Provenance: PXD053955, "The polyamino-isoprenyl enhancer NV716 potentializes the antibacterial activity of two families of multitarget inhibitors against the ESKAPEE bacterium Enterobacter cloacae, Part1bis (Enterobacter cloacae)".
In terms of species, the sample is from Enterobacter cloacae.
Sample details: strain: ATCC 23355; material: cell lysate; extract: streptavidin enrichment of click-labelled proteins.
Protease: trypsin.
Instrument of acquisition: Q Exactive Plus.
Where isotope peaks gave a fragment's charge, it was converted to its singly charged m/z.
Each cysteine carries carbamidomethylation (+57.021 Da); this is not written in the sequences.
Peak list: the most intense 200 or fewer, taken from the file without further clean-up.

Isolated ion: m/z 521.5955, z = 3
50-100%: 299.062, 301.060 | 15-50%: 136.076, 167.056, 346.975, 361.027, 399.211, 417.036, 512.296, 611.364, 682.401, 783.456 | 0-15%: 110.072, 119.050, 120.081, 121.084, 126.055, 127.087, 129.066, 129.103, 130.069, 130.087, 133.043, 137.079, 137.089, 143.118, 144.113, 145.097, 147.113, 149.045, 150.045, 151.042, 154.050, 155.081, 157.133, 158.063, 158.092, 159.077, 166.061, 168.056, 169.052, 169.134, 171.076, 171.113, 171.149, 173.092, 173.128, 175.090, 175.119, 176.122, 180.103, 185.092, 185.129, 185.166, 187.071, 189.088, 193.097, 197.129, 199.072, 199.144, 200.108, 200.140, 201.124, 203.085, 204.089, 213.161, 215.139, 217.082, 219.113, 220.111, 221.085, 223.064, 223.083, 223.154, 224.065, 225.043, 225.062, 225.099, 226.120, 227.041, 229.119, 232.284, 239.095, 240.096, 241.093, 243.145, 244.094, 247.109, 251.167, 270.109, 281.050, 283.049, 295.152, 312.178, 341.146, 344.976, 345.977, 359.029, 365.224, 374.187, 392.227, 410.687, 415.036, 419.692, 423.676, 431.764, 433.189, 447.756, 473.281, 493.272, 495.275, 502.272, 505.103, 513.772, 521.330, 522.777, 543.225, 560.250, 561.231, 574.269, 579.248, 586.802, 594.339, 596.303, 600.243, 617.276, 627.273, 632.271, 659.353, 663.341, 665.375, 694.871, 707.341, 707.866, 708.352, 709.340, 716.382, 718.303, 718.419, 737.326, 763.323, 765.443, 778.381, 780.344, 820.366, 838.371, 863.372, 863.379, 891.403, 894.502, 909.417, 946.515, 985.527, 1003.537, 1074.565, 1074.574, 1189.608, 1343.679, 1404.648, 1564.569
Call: (carb)-MAKDAGYTAVISHR
Certainty: likely, 80%
Other possibilities: MAK(carb)DAGYTAVISHR [long shot, 5%]
The peaks do not settle the modification site.
Assignments (best match): 110.07 imm. H, 136.08 imm. Y, 137.08 imm. Y isotope, 158.09 y1-NH3, 175.12 y1, 176.12 y1 isotope, 200.11 y3^2+, 244.09 internal DAG, 295.15 y2-NH3, 312.18 y2, 374.19 b3, 392.23 y7^2+, 399.21 y3, 493.27 y9-H2O^2+, 495.28 y4-NH3, 502.27 y9^2+, 512.30 y4, 543.23 b5-NH3, 560.25 b5, 594.34 y5-NH3, 600.24 b6-NH3, 611.36 y5, 617.28 b6, 659.35 y12^2+, 665.38 y6-NH3, 682.40 y6, 694.87 y13^2+, 765.44 y7-H2O, 780.34 b7, 783.46 y7, 863.37 b8-H2O, 946.52 y8, 985.53 y9-H2O, 1003.54 y9, 1074.57 y10, 1189.61 y11